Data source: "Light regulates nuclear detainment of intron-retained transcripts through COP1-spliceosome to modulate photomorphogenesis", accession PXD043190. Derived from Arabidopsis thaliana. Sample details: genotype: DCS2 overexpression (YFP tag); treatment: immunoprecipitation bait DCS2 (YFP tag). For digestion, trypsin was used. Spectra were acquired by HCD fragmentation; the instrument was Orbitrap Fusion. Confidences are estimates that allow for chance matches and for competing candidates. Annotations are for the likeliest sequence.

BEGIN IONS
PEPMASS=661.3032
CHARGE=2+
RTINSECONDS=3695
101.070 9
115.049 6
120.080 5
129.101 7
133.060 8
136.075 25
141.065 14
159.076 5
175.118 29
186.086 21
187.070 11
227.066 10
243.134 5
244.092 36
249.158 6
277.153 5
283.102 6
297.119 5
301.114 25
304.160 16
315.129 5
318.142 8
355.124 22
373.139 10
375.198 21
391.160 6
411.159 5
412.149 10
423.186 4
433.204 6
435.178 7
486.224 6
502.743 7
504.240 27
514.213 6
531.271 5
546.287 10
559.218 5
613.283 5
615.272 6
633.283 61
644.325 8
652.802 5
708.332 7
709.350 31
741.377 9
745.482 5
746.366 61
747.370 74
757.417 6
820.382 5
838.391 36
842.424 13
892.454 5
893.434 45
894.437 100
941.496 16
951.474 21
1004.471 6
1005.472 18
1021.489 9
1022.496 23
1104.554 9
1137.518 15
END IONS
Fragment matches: y1 at 175.118 | y2 at 304.160 | y3 at 375.198 | y4 at 504.240 | y5 at 633.283 | y6 at 746.366 | y7 at 893.434 | y8 at 1021.489 | b2 at 115.049 | b3 at 186.086 | b4 at 301.114 | y5-H2O at 615.272 | y8-NH3 at 1004.471 | b4-H2O at 283.102 | b5-H2O at 411.159 | b5-NH3 at 412.149 | b6-NH3 at 559.218 | int(GAD) at 244.092 | int(ADQ) at 315.129 | int(DQF) at 391.160 | imm Q at 101.070 | imm F at 120.080
Leading candidate: GGADQFIEEAER, 99%
Modified residues: none
Chemical formula: C55H84N16O22
Precursor error: -2.1 ppm
Matched intensity: 41%
Bonds covered: 10 of 11
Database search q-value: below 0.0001
Protein: T-complex protein 1 subunit eta (CCT7, Q9SF16)
Organism: Arabidopsis thaliana
Neutral mass: 1320.592 Da
Order not fixed by the main ion series: none